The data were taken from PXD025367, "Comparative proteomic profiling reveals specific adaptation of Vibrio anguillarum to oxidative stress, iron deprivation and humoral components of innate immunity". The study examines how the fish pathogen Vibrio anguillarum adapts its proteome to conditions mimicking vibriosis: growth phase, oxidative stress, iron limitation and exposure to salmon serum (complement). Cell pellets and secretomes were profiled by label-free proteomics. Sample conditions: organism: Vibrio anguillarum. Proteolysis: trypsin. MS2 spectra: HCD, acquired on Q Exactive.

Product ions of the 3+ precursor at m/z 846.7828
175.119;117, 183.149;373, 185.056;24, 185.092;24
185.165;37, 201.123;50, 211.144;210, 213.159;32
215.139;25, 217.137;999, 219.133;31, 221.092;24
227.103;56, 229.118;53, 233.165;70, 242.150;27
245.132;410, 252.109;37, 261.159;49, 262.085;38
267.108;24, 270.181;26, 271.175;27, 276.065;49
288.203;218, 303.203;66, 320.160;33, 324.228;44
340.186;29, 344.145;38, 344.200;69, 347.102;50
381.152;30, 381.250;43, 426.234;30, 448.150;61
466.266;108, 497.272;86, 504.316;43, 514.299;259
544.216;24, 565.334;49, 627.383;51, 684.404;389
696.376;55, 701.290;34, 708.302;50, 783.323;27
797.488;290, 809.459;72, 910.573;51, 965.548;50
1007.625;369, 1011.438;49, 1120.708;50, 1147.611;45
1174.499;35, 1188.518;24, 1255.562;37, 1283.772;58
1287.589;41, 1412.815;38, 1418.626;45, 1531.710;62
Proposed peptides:
1. MIVEDSSLNHEYLPILGLPELR, 99%
Modifications: none; Elemental formula: C114H184N28O35S; Precursor error: +2.6 ppm; Backbone bonds with an ion: 13 of 21; Order not shown by the fragments: M1-I2, E4-H10, P19-E20
Annotation: 175.119: y1 | 183.149: int(LP-28) | 185.165: int(IV-28) | 201.123: int(SL) | 211.144: int(LP) | 213.159: int(IV) | 217.137: a2 | 227.103: int(PE) | 229.118: int(VE) | 245.132: b2 | 252.109: int(NH) | 267.108: int(HE) | 271.175: y2-17 | 288.203: y2 | 324.228: int(LPI) | 340.186: int(LPE) | 344.145: int(VED) | 344.200: b3 | 381.152: int(NHE) | 381.250: int(PILG) | 497.272: y4-17 | 504.316: y9^2+ | 514.299: y4 | 544.216: int(NHEY) | 627.383: y5 | 684.404: y6 | 797.488: y7 | 910.573: y8 | 1007.625: y9 | 1120.708: y10 | 1147.611: y20^2+ | 1255.562: b11 | 1283.772: y11 | 1412.815: y12 | 1418.626: b12 | 1531.710: b13
Another precursor seems to contribute: FLTC[Carbamidomethyl]ADPSLQC[Carbamidomethyl]DYGVIMVYGVK, charge 3, m/z 846.07; its peaks: 261.159: b2 | 303.203: y3 | 466.266: y4 | 565.334: y5 | 696.376: y6 | 708.302: b6 | 809.459: y7 | 965.548: y9